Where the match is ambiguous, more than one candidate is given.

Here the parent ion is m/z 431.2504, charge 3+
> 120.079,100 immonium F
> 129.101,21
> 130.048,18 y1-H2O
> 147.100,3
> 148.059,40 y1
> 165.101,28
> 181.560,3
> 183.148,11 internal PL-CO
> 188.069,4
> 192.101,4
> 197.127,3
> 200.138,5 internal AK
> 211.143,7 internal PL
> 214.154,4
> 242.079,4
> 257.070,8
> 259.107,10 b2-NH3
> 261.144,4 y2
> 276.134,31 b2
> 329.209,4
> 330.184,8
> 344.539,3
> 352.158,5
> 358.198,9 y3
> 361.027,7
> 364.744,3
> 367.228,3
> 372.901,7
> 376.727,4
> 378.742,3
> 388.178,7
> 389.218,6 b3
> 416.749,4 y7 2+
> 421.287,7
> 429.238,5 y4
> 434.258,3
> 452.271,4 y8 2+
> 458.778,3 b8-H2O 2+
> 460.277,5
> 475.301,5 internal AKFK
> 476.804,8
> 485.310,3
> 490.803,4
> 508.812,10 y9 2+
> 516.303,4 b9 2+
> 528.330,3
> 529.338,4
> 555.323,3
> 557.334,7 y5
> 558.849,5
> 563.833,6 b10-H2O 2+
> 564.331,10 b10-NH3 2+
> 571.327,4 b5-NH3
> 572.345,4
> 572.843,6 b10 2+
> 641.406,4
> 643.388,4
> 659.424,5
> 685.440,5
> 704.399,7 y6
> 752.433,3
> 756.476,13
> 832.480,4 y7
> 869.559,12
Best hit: FQLAKFKAPLE
Estimated confidence: secure
Formula: C63H98N14O15
Mass error: -3.3 ppm
Explained intensity: 58%
Protein match: Secretoglobin family 1D member 1 (SCGB1D1, O95968)
Species: Homo sapiens
Measured neutral mass: 1290.729 Da

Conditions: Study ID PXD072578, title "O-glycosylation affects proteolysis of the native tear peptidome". The sample is from Homo sapiens. Endogenous (native) tear fluid peptides were profiled to characterise circulating O-glycopeptides and how O-glycan proximity affects proteolytic cleavage. Tear fluid from two individual donors and one pooled sample was analysed label-free without enzymatic digestion. Note that the peptides were measured with no protease digestion. Instrument = Orbitrap Eclipse; fragmentation = HCD.